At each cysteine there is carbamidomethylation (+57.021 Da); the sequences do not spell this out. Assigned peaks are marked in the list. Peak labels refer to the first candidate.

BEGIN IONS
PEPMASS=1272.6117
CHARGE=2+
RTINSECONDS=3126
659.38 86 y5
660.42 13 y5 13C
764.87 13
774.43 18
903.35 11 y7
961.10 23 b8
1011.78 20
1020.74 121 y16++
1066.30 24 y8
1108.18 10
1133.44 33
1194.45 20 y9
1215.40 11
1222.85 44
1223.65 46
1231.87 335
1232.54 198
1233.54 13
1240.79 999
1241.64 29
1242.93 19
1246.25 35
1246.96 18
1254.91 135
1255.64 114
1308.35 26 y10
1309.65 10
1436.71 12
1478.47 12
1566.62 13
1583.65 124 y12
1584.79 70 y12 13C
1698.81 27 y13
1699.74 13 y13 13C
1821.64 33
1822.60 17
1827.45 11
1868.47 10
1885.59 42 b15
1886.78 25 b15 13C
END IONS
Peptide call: NM[+15.9949]QDLVEDFKNKYEDEINKR
Conf.: 99%
Elemental formula: C108H170N30O39S
Monoisotopic mass: 2543.1962 Da
Error: +5.0 ppm
Explained intensity: 22%
Bond coverage: 8 of 19
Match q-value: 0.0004
Source protein: Keratin, type II cytoskeletal 5 (KRT5, P13647)
Location: 246-265
Precursor neutral mass: 2543.209 Da
Order not fixed by the main ion series: N1-D4, L5-E7, F9-K10, E14-D15, E16-R20

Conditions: The sample is from Homo sapiens. The sample: material: cultured cells; health: colorectal cancer; mixed cell lines: SW480 (non-metastatic) and SW620 (metastatic). The proteins were cleaved with trypsin. Which instrument? LTQ Orbitrap Velos. The fragment scans are low resolution (about ±0.5 m/z).